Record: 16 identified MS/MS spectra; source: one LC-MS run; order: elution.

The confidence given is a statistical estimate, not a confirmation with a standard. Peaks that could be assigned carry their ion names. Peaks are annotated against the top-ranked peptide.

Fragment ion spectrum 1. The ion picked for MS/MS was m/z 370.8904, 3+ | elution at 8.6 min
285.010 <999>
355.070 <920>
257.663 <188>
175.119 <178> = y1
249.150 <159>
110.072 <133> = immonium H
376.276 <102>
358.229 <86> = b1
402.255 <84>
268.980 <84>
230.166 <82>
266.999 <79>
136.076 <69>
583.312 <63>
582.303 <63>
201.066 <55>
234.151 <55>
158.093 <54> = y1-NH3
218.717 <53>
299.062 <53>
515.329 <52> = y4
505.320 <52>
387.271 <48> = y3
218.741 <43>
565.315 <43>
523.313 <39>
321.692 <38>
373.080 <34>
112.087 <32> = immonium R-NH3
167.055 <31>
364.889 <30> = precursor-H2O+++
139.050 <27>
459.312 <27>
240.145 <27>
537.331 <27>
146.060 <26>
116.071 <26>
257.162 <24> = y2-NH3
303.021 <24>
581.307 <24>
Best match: [TMT6plex]-QHTQIVR
Confidence in the match: 85%
Alternatives: [TMT6plex]-TYTQLVR picked at isotope +1, 5%
The fragments do not clearly separate these candidates.
Error: -1.3 ppm
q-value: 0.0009
Measured neutral mass: 1109.649 Da

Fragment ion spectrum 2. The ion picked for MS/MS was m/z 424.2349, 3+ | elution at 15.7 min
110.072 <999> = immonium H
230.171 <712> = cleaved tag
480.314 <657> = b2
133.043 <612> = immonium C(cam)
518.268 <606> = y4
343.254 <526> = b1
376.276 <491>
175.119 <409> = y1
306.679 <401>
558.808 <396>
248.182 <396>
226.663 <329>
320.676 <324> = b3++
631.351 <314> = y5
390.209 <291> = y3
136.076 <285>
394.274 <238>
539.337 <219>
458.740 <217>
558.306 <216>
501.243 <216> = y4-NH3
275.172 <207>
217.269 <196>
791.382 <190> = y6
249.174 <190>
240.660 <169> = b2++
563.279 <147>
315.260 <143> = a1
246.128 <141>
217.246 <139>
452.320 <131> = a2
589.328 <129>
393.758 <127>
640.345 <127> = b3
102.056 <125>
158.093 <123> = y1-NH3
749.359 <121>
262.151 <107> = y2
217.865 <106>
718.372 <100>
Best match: [TMT6plex]-LHC[Carbamidomethyl]LQQSR
Confidence in the match: 99%
Error: +1.1 ppm
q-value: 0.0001
Measured neutral mass: 1269.683 Da

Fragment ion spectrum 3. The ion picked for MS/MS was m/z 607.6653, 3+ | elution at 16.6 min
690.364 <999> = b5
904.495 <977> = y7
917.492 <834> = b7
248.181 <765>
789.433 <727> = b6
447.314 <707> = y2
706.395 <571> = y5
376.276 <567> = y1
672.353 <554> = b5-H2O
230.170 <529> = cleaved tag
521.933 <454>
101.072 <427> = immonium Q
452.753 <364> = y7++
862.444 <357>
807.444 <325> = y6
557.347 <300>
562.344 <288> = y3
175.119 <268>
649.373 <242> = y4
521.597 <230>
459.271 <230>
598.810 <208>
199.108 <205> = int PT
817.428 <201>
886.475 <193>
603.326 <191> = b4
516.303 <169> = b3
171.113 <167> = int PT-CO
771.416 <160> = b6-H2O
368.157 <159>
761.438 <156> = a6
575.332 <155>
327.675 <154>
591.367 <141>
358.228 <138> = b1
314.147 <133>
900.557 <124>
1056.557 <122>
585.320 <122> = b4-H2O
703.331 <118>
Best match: [TMT6plex]-QTGSSVQPTGSDAK[TMT6plex]
Confidence in the match: 99%
Error: +3.2 ppm
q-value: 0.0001
Measured neutral mass: 1819.974 Da

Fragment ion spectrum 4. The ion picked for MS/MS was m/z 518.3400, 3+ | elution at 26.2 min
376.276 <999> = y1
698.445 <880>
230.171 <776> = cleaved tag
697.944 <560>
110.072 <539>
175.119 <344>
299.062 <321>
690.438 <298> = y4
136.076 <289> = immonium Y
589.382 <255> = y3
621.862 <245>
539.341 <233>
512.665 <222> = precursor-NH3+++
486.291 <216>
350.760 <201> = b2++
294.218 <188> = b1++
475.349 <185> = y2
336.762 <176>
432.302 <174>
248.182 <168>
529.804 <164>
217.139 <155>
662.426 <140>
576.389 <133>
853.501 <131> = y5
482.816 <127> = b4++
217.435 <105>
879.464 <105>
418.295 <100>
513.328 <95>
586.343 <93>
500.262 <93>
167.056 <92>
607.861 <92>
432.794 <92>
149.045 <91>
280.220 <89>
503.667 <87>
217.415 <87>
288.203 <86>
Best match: [TMT6plex]-K[TMT6plex]IYTNVK[TMT6plex]
Confidence in the match: 99%
Error: +1.6 ppm
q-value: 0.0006
Measured neutral mass: 1551.998 Da

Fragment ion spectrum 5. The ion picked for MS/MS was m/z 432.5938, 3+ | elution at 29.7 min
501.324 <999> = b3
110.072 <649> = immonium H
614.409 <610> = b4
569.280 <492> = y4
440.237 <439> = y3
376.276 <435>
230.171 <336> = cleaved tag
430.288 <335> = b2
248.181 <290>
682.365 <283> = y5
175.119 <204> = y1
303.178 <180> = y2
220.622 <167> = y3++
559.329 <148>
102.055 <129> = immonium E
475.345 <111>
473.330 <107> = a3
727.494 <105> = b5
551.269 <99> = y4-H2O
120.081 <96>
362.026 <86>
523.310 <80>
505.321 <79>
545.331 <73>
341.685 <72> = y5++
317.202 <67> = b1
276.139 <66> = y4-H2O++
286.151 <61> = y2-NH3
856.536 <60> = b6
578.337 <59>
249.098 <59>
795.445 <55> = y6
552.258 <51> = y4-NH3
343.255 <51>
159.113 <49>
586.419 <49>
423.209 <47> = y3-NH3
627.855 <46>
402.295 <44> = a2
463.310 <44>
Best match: [TMT6plex]-SLALLEHQR
Confidence in the match: 99%
Error: +2.7 ppm
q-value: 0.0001
Measured neutral mass: 1294.760 Da

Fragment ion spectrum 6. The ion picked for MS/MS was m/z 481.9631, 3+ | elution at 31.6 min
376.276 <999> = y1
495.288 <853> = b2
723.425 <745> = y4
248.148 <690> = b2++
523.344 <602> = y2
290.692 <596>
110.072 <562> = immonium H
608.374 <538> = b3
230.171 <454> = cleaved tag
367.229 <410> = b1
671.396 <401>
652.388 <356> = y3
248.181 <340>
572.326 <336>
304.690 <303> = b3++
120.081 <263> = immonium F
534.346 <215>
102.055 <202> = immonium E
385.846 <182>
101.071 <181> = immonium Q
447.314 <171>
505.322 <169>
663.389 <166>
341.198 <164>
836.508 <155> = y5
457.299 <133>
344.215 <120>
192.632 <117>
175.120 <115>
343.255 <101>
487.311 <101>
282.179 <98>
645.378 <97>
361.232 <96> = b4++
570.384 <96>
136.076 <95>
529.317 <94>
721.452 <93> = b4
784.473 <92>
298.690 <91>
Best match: [TMT6plex]-HQIIAEFK[TMT6plex]
Confidence in the match: 99%
Error: +1.6 ppm
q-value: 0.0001
Measured neutral mass: 1442.867 Da
Likely also present: [TMT6plex]-NVEVIESAK[TMT6plex] (3+, m/z 482.96): y2 447.314, y3 534.346, b3 572.326, y4 663.389, b4 671.396, b5 784.473

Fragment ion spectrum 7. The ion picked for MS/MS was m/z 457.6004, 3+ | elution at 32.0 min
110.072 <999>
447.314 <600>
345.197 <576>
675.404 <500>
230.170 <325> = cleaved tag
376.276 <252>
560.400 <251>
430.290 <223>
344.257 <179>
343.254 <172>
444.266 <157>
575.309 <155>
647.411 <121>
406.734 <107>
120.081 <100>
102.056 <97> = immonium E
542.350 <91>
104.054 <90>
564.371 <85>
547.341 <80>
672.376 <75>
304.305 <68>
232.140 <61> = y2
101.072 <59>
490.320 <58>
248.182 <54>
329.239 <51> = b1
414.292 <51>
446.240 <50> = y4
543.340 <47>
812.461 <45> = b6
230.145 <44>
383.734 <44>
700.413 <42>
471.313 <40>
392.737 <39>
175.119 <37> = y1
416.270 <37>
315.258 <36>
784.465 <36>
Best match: [TMT6plex]-VVEGTPLVDGR
Confidence in the match: 90%
Error: +1.9 ppm
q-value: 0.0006
Measured neutral mass: 1369.779 Da

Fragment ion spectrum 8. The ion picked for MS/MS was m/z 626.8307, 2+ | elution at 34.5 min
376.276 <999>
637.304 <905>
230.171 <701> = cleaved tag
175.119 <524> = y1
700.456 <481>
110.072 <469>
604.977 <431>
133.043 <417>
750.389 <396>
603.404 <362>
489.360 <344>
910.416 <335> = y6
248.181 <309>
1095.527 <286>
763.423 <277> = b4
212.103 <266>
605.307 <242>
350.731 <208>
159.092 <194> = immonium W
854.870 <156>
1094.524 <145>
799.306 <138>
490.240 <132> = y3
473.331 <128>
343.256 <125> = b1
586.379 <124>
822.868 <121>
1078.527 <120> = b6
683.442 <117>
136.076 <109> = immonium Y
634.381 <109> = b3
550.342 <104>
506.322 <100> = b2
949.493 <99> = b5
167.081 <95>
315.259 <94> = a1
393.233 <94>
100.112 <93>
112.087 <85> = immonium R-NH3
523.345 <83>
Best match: [TMT6plex]-LYQEWER
Confidence in the match: 95%
Error: +1.4 ppm
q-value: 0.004
Measured neutral mass: 1251.647 Da
Likely also present: [TMT6plex]-YEDIC[Carbamidomethyl]PSTHNM[Oxidation]DVPNIK[TMT6plex] (4+, m/z 627.56): y1 376.276, y2 489.360, y3 603.404, b3 637.304, y4 700.456, b4 750.389

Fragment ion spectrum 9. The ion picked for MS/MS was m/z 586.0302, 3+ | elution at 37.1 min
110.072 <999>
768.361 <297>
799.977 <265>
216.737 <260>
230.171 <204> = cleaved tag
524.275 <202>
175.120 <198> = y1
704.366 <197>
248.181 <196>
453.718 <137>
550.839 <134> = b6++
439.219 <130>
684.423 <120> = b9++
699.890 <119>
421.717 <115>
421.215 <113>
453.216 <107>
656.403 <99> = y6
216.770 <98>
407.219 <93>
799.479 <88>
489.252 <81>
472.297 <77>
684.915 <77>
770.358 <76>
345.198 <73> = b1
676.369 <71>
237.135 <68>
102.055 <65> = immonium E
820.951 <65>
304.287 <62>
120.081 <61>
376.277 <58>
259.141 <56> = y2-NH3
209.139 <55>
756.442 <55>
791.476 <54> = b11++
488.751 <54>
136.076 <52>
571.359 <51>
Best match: [TMT6plex]-DLEGVK[TMT6plex]PAVLTR
Confidence in the match: 90%
Error: +1.6 ppm
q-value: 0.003
Measured neutral mass: 1755.069 Da

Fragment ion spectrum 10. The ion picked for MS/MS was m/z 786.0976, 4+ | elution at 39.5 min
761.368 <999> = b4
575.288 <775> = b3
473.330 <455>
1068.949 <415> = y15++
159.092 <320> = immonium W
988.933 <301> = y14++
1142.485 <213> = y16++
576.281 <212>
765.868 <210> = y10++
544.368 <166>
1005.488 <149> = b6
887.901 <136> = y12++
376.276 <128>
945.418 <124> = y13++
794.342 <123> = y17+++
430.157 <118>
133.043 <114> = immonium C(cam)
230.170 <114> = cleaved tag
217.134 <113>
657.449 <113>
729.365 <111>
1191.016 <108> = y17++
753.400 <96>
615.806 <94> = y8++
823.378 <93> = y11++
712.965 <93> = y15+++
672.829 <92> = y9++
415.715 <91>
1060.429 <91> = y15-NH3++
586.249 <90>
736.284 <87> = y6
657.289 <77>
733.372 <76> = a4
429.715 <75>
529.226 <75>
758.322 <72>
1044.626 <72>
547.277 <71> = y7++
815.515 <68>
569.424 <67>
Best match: [TMT6plex]-ETDWPFC[Carbamidomethyl]SDEDWNHK[TMT6plex]C[Carbamidomethyl]PSGC[Carbamidomethyl]R
Confidence in the match: 99%
Error: +1.0 ppm
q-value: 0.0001
Measured neutral mass: 3140.361 Da

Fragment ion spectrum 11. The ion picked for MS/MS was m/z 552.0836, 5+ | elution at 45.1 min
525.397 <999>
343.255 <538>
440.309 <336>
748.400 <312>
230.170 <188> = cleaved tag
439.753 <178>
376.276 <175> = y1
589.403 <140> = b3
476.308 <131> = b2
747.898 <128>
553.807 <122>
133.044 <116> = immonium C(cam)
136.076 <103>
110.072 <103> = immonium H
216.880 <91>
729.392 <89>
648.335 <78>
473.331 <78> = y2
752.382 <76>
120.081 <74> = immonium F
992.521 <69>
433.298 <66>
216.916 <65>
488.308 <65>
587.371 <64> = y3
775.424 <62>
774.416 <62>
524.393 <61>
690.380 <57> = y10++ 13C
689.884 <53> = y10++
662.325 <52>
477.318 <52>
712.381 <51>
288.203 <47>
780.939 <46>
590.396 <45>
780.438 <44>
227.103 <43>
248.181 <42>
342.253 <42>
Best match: [TMT6plex]-FVLC[Carbamidomethyl]PEC[Carbamidomethyl]ENPETDLHVNPK[TMT6plex]
Confidence in the match: 90%
Error: +3.7 ppm
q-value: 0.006
Measured neutral mass: 2755.382 Da

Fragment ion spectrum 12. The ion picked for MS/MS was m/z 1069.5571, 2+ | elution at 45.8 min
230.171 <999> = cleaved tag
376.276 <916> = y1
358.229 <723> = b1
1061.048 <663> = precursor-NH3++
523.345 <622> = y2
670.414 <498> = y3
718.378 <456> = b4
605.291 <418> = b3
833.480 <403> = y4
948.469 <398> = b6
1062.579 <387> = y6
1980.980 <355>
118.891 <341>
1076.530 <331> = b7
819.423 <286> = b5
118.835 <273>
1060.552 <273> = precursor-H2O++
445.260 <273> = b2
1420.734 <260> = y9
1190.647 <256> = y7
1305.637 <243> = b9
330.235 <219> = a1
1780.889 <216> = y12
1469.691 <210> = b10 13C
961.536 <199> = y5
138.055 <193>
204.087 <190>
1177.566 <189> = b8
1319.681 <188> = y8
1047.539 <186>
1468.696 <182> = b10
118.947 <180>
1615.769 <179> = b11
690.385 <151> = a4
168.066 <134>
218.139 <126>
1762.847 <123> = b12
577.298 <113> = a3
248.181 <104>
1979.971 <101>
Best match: [TMT6plex]-QSC[Carbamidomethyl]ITEQTQYFFK[TMT6plex]
Confidence in the match: 99%
Error: +3.6 ppm
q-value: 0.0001
Measured neutral mass: 2137.100 Da

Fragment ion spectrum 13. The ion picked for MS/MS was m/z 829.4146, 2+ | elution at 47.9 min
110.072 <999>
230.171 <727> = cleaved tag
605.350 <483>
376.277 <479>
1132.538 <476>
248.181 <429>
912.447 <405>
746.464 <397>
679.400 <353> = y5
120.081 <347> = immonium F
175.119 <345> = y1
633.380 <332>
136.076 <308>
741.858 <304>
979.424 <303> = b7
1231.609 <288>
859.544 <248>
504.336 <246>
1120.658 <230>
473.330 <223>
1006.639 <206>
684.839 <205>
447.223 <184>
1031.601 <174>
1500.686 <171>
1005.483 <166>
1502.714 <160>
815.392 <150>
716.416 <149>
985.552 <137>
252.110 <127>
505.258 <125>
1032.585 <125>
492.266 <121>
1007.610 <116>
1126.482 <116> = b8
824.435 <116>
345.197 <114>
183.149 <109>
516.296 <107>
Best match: [TMT6plex]-SSAEMEDFILMR
Confidence in the match: 90%
Error: +5.6 ppm
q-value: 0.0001
Measured neutral mass: 1656.815 Da

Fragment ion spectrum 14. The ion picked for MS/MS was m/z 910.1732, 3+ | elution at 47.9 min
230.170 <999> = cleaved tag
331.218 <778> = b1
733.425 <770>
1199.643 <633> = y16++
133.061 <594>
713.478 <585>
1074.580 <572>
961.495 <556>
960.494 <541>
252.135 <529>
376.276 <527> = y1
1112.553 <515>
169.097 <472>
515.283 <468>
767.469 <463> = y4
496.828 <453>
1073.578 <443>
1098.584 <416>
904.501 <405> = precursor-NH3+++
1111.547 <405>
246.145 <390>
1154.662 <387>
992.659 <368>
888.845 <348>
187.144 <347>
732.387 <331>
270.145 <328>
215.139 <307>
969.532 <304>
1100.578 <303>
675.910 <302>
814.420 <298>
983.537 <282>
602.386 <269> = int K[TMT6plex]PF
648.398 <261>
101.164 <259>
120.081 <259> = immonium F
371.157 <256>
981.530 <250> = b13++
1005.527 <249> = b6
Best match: [TMT6plex]-TPWLYDQEGGVEK[TMT6plex]PFFK[TMT6plex]
Confidence in the match: 90%
Error: +3.6 ppm
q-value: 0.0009
Measured neutral mass: 2727.498 Da

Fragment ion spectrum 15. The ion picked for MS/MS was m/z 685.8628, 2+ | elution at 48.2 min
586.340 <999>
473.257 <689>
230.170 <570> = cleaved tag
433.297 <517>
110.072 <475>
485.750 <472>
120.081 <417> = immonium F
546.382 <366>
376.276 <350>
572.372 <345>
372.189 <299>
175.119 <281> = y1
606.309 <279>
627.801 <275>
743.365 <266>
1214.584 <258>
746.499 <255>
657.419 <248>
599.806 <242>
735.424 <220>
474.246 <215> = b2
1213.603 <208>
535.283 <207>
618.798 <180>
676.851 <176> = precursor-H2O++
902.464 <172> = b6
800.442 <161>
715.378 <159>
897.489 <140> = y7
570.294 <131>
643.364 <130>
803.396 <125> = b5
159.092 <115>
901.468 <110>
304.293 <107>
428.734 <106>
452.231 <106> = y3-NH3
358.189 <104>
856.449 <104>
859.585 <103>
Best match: [TMT6plex]-EDELSVFFR
Confidence in the match: 99%
Error: +2.2 ppm
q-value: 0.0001
Measured neutral mass: 1369.711 Da
Likely also present: [TMT6plex]-DFNHINVELSLLGK[TMT6plex] (3+, m/z 686.40): y1 376.276, y2 433.297, y3 546.382, b3 606.309, b4 743.365, y5 746.499, b5 856.449, y6 859.585

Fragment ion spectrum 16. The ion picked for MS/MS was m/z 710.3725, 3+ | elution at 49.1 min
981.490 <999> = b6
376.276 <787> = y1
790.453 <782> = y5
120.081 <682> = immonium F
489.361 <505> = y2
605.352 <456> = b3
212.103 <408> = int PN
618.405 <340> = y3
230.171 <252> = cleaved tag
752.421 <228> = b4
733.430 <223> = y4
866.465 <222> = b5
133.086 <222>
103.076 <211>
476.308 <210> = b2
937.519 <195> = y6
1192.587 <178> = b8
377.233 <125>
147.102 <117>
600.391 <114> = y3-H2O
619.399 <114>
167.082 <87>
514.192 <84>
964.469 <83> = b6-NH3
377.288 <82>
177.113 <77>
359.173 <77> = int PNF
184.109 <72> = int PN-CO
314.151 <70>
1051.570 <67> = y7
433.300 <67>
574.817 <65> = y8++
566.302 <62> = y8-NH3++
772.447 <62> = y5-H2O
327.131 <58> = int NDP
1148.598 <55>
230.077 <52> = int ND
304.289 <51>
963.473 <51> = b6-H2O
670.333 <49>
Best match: [TMT6plex]-FVEFNDPNFGDELK[TMT6plex]
Confidence in the match: 99%
Error: +3.5 ppm
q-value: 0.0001
Measured neutral mass: 2128.096 Da

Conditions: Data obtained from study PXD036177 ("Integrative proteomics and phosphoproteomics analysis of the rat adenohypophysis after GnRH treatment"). The sample comes from Rattus norvegicus. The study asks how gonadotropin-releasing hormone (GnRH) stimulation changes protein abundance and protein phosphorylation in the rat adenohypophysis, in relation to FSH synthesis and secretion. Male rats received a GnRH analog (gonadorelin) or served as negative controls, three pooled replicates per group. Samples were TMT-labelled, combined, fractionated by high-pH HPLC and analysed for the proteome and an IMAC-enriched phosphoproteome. Conditions of this sample: material: adenohypophysis; multiplexed conditions: negative control and GnRH (gonadorelin) treated. Digestion was done with trypsin. Mass spectrometer Q Exactive HF, fragmentation HCD.